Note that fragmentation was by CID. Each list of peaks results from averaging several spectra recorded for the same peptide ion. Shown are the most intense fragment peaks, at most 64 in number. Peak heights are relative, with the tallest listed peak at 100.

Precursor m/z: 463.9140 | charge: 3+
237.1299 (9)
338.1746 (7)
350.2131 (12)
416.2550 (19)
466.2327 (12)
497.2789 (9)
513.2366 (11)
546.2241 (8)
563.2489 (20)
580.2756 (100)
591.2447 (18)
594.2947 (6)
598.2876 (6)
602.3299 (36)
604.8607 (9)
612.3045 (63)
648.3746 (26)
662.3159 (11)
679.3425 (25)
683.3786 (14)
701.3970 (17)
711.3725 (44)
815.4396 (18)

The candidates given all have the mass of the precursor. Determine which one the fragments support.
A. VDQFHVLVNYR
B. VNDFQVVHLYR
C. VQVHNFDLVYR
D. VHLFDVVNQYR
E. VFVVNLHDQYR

D, sequence VHLFDVVNQYR. Number of matched b and y ions: 1 for A, 1 for B, 1 for C, 9 for D and 2 for E.

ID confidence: 99%
Annotation: 338.1746 -> y(2) | 466.2327 -> y(3) | 580.2756 -> y(4) | 679.3425 -> y(5) | 237.1299 -> b(2) | 350.2131 -> b(3) | 497.2789 -> b(4) | 612.3045 -> b(5) | 711.3725 -> b(6) | 563.2489 -> y(4)-NH3 | 662.3159 -> y(5)-NH3 | 594.2947 -> b(5)-H2O | 683.3786 -> a(6) | 513.2366 -> int. HLFD